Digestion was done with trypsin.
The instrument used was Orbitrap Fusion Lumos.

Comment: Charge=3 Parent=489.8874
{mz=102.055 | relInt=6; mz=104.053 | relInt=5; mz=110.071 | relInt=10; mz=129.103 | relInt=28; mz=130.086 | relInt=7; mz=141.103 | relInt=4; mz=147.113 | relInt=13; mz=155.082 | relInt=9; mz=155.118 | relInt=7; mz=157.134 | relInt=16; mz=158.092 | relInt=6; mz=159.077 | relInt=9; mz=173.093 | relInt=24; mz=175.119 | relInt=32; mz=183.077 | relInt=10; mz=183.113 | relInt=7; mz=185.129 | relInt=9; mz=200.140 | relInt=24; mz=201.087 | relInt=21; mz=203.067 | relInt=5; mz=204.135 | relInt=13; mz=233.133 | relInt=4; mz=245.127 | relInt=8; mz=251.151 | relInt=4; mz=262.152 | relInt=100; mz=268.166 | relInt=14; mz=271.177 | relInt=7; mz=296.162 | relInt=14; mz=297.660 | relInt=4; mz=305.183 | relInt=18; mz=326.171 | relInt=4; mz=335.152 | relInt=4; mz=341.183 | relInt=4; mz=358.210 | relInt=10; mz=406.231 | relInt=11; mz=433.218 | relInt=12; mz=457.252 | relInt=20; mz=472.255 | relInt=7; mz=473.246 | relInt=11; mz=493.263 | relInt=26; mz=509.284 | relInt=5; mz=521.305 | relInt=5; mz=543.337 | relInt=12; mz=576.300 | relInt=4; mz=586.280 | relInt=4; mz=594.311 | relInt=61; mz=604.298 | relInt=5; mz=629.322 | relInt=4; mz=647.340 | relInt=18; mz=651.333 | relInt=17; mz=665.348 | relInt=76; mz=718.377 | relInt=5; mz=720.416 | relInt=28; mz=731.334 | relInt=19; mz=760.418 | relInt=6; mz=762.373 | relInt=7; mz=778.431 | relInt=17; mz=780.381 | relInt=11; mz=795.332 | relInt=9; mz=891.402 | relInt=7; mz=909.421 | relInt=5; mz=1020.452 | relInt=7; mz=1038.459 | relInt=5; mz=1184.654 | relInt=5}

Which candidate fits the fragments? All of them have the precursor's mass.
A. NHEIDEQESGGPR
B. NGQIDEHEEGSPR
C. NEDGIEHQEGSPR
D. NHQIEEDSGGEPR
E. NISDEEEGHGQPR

Which one? E, NISDEEEGHGQPR. How many b and y ions match? 2 for A, 1 for B, 2 for C, 1 for D and 9 for E.

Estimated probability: 99%
Assignments: 102.055 imm E; 110.071 imm H; 158.092 y1-NH3; 175.119 y1; 200.140 a2; 297.660 y5++; 326.171 y6++; 457.252 y4; 594.311 y5; 651.333 y6; 762.373 y7-H2O; 780.381 y7; 891.402 y8-H2O; 909.421 y8; 1020.452 y9-H2O; 1038.459 y9